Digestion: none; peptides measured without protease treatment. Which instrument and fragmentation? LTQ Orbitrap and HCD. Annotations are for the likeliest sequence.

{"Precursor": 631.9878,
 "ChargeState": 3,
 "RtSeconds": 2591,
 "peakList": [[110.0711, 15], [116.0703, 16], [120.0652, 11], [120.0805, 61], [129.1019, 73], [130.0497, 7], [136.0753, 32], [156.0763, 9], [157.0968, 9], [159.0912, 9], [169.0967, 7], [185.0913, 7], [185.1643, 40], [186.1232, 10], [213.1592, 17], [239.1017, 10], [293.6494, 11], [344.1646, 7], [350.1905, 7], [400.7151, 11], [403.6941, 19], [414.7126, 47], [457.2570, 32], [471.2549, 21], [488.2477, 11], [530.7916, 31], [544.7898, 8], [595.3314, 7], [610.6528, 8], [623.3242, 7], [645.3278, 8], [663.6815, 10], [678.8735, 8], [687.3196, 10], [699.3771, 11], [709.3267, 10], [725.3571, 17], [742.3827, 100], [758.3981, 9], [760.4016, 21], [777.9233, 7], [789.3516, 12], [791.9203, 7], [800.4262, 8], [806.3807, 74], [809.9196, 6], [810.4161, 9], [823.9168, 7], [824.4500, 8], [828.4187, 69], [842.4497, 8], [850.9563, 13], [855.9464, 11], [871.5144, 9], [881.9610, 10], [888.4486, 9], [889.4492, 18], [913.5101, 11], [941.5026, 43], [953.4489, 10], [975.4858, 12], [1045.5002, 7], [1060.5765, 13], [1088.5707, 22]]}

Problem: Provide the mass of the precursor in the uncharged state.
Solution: Applying (m/z − 1.00728) × 3 yields 1892.942 Da.

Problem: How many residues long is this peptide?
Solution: Its length is 16 residues.

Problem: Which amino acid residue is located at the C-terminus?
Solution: Residue: threonine (T).

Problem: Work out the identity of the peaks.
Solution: 120.0652: y1 +T, 709.3267: y6, 806.3807: y7 +P, 403.6941: y7++, 953.4489: y8 +F, 130.0497: b1 +(ac)-S, 293.6494: b5++, 699.3771: b6 +I, 350.1905: b6++, 828.4187: b7 +E, 414.7126: b7++, 941.5026: b8 +I, 471.2549: b8++, 1088.5707: b9 +F, 544.7898: b9++, 823.9168: b14++, 645.3278: y6-CH4SO, 742.3827: y7-CH4SO, 789.3516: y7-NH3, 889.4492: y8-CH4SO, 810.4161: b7-H2O, 800.4262: a7, 913.5101: a8, 1060.5765: a9, 610.6528: precursor-CH4SO+++, 687.3196: PSRM(ox)AQ internal, 120.0805: F immonium

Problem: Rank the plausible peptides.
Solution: {"(ac)-SGKDRIEIFPSRM(ox)AQT": "very high"}

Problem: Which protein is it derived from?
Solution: V-type proton ATPase subunit D (ATP6V1D, Q9Y5K8), residues 2 to 17.

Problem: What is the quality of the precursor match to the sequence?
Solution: Error +0.1 ppm vs. calculated m/z 631.9878.